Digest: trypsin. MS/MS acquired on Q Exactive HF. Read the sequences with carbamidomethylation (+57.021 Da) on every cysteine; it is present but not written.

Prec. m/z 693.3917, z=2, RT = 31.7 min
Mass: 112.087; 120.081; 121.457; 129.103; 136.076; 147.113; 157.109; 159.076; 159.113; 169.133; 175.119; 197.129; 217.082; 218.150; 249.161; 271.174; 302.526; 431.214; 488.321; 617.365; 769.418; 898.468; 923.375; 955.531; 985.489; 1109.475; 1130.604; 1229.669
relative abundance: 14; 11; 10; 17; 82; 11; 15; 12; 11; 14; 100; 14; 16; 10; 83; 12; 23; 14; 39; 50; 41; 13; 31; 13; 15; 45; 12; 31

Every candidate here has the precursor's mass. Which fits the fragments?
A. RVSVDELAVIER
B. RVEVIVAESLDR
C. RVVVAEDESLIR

Chosen: C (RVVVAEDESLIR).

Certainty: 99%
Fragment ions: imm. R-NH3 112.087 | y1-H2O 157.109 | y1 175.119 | int. ES 217.082 | y2-NH3 271.174 | y7(2+) 431.214 | y4 488.321 | y5 617.365 | b7 769.418 | b8 898.468 | b9 985.489 | y10 1130.604 | y11 1229.669